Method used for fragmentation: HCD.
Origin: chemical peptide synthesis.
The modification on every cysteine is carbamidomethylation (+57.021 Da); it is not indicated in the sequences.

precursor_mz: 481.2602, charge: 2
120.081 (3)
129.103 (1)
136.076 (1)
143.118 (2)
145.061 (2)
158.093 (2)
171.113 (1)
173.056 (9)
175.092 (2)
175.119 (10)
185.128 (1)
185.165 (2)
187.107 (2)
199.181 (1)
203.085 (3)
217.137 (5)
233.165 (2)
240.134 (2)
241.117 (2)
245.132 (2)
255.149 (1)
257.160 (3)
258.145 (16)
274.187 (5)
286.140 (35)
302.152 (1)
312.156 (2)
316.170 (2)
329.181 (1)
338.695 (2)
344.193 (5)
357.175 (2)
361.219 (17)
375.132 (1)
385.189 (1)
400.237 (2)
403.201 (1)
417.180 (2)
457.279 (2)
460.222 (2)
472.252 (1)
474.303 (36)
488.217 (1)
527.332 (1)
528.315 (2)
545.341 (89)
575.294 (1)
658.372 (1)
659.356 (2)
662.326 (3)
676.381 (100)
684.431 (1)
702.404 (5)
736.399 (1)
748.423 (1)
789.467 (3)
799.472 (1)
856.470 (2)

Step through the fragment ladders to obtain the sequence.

The precursor, m/z 481.2602 with charge state 2+, has neutral mass 960.506 Da.

y ions read from the C-terminal end; the starting point is water plus a proton (19.018):
y1 175.119: +156.101 = R
y2 274.187: +99.068 = V
y3 361.219: +87.032 = S
y4 474.303: +113.084 = L/I
y5 545.341: +71.038 = A
y6 676.381: +131.040 = M
y7 789.467: +113.086 = L/I
The whole peptide (MH+) lies 172.05 above the last y ion, matching perhaps D + G (order unknown)

b series, N-terminal end first, starting from the mass of a proton (1.007):
b2 173.056: +172.049 = perhaps D + G (order unknown)
b3 286.140: +113.084 = L/I
b4 417.180: +131.040 = M
b5 488.217: +71.037 = A

The steps fix {172.049}LMALSVR, where a mass stands for residues that they leave open. Mass does not tell L from I, so L stands for either.

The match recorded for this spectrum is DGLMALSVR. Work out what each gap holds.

DG weighs 172.048, for the gap of 172.049.
Whole peptide: calculated 960.506 Da, measured 960.506.

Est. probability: 0.99
Assignments: y6 676.381, y5 545.341, y4 474.303, b3 286.140, y3 361.219, a3 258.145, y1 175.119, b2 173.056, y2 274.187, internal LM-CO 217.137, y3-NH3 344.193, internal MA 203.085, y7 789.467, y2-NH3 257.160, internal MA-CO 175.092, b4 417.180, internal LM 245.132, a2 145.061, a5 460.222, y4-NH3 457.279, internal SV 187.107, y1-NH3 158.093, y6++ 338.695, internal LMA 316.170, y6-NH3 659.356, internal GL-CO 143.118, y5-NH3 528.315, y6-H2O 658.372, b5 488.217, internal GL 171.113, p-H2O++ 472.252, y5-H2O 527.332, internal AL 185.128, internal GLM 302.152, internal MALS 403.201